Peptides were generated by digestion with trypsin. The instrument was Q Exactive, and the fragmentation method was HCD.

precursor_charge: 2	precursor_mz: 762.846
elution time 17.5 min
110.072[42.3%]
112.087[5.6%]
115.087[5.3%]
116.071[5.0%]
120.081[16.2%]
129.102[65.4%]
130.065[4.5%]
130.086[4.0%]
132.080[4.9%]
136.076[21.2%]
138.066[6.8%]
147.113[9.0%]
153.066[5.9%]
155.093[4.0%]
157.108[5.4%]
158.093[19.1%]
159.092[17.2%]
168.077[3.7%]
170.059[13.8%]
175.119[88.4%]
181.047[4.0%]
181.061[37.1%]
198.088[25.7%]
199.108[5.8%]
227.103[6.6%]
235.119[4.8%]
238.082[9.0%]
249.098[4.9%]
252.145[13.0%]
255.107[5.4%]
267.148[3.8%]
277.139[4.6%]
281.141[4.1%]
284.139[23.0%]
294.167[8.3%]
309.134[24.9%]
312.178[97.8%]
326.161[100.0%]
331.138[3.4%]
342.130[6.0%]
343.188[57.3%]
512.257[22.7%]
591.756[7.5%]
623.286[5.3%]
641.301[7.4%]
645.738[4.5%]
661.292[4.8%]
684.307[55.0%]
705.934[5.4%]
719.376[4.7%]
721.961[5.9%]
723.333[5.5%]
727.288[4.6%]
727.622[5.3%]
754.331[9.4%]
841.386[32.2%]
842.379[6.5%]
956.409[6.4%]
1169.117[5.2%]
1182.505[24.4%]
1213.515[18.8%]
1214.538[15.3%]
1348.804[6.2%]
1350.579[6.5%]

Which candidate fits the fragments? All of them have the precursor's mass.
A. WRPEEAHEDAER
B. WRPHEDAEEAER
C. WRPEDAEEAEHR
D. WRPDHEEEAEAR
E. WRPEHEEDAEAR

Answer: C, WRPEDAEEAEHR. Matched b and y ions per candidate: 6 for A, 5 for B, 12 for C, 5 for D and 6 for E.

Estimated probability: 99%
Fragment annotation: 326.16: b2-NH3 | 312.18: y2 | 175.12: y1 | 343.19: b2 | 684.31: b5 | 110.07: Imm-H | 841.39: y7 | 1182.51: y10 | 512.26: y4 | 158.09: y1-NH3 | 1213.52: b10 | 159.09: Imm-W | 754.33: precursor-NH3^2 | 294.17: y2-H2O | 591.76: y10^2 | 641.30: y5 | 227.10: internal PE | 1350.58: b11 | 956.41: y8 | 342.13: internal PED | 199.11: internal PE-CO | 112.09: Imm-R-NH3 | 157.11: y1-H2O | 623.29: y5-H2O | 661.29: y11-NH3^2